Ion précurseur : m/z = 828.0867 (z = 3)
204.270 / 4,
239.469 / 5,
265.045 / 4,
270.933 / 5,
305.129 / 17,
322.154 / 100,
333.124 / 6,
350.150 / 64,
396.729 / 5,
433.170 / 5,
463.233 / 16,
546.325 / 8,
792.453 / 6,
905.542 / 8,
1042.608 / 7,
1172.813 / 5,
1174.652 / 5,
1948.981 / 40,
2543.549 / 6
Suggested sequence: WYLAPGYDTELMHLFVATNLK
Chance of being right: 0.90
PTMs: none; Monoisotopic mass: 2481.2403 Da; Error: -0.8 ppm; Matched intensity: 82%; Backbone bonds with an ion: 7 of 20; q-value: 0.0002; From protein: Putative NUDIX hydrolase (NVIE_028030, A0A060HKN5); Protein positions: 106-126; Neutral mass: 2481.238 Da; Residues the ladder does not order: W1-Y2, P5-M12, F15-V16, A17-K21
Ion assignments:
546.325 y5+
792.453 y7+
396.729 y7++
905.542 y8+
1042.608 y9+
1948.981 y17+
350.150 b2+
463.233 b3+
322.154 a2+
433.170 internal PGYD

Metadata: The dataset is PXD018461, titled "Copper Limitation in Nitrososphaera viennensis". The sample under study is from Nitrososphaera viennensis EN76. Sample conditions: strain: EN76; material: cells; treatment: copper limitation (TETA chelator); time: 13 days; extract: TRIzol protein extract. Enzymatic digestion was performed using trypsin. Acquisition was done on Q Exactive Plus. Note that fragments of known charge are reported as if singly charged.